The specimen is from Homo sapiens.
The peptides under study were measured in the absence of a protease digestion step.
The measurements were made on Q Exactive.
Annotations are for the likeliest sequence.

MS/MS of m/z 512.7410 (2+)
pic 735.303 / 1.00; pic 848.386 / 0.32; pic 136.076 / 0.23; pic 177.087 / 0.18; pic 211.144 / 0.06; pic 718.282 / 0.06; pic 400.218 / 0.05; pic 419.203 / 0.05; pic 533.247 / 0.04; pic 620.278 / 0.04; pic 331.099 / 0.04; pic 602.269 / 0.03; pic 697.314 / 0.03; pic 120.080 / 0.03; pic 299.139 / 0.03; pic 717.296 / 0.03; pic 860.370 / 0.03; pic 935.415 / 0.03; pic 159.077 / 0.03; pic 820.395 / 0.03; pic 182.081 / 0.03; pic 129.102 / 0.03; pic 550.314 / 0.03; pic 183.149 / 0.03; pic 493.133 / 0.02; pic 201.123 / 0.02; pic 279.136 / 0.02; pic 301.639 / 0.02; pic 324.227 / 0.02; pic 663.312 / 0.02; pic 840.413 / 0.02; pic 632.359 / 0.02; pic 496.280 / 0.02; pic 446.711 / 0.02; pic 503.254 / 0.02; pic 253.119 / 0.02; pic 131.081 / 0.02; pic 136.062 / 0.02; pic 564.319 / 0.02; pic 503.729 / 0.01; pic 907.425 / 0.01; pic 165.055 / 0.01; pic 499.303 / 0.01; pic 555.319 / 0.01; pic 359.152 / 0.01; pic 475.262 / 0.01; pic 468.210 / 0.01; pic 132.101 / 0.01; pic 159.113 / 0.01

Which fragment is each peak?
177.087: y2 +SA, 419.203: b3 +RFD, 533.247: b4 +N, 620.278: b5 +S, 735.303: b6 +D, 848.386: b7 +L, 935.415: b8 +S, 468.210: b8 2+, 159.077: y2-H2O, 602.269: b5-H2O, 301.639: b5-H2O 2+, 717.296: b6-H2O, 718.282: b6-NH3, 359.152: b6-H2O 2+, 820.395: a7, 907.425: a8, 503.729: p-H2O 2+, 201.123: int. LS, 120.080: imm F

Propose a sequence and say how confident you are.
{"RFDNSDLSA": "99%"}

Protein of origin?
Poly(U)-binding-splicing factor PUF60 (PUF60, Q9UHX1), residues 551 to 559.

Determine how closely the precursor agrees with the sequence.
The m/z calculates to 512.7383, so the error is +5.2 ppm.

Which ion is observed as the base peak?
mz=735.303; ion=b6; description=the first 6 residues (RFDNSD), charge 1+